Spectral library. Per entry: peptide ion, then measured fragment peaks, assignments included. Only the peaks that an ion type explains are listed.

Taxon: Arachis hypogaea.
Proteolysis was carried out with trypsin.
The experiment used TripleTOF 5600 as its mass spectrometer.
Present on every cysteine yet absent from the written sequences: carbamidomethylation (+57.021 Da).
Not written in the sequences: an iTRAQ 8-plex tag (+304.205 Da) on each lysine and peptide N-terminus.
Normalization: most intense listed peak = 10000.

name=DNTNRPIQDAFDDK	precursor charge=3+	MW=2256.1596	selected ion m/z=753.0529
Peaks
    420.242=10000 "b1"
    451.324=6933 "y1"
    566.340=8517 "y2"
    715.357=3323 "b10++"
    749.381=3309 "b4"
    828.427=3261 "y4"
    888.451=5885 "b5-NH3"
    899.476=4490 "y5"
    903.925=2476 "b13++"
    905.479=3603 "b5"
    919.472=2426 "y13++"
    1014.501=2289 "y6"
    1098.566=2787 "b7-NH3"
    1243.651=3086 "b8"
    1358.704=3036 "b9"
    1691.844=7330 "b12"
Confidence in the match: 99%

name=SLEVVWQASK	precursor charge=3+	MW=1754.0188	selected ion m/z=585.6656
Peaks
    159.091=5640 "imm. W"
    305.208=978 "whole tag"
    364.240=222 "a1"
    386.182=312 "WQA internal"
    392.237=1615 "b1"
    451.312=2416 "y1"
    477.331=690 "a2"
    487.316=458 "b2-H2O"
    505.323=1416 "b2"
    538.340=2532 "y2"
    606.371=936 "a3"
    609.385=2585 "y3"
    616.364=225 "b3-H2O"
    634.366=10000 "b3"
    719.432=447 "y4-H2O"
    720.421=723 "y4-NH3"
    733.429=4949 "b4"
    737.441=687 "y4"
    814.492=166 "b5-H2O"
    832.519=2383 "b5"
    923.502=347 "y5"
    1018.587=404 "b6"
Confidence in the match: 99%

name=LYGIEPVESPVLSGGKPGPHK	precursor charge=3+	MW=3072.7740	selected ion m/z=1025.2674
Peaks
    136.076=1329 "imm. Y"
    305.211=3572 "whole tag"
    334.173=1329 "YGI internal"
    390.295=1963 "a1"
    418.293=10000 "b1"
    510.253=917 "PVESP internal"
    553.372=2067 "a2"
    581.346=4043 "b2"
    588.386=819 "y2"
    634.376=1460 "SGGK internal"
    638.385=2380 "b3"
    685.426=2698 "y3"
    693.432=780 "y8++"
    736.948=663 "y9++"
    742.441=1032 "y4"
    751.455=3997 "b4"
    839.516=8193 "y5"
    880.520=2527 "b5"
    935.061=1022 "y13++"
    1076.649=1503 "b7"
    1162.158=740 "y17++"
    1205.665=2117 "b8"
    1292.726=1171 "b9"
    1328.739=740 "y20++"
    1328.815=916 "y7"
    1385.839=1782 "y8"
    1472.862=884 "y9"
    1585.951=770 "y10"
Confidence in the match: 99%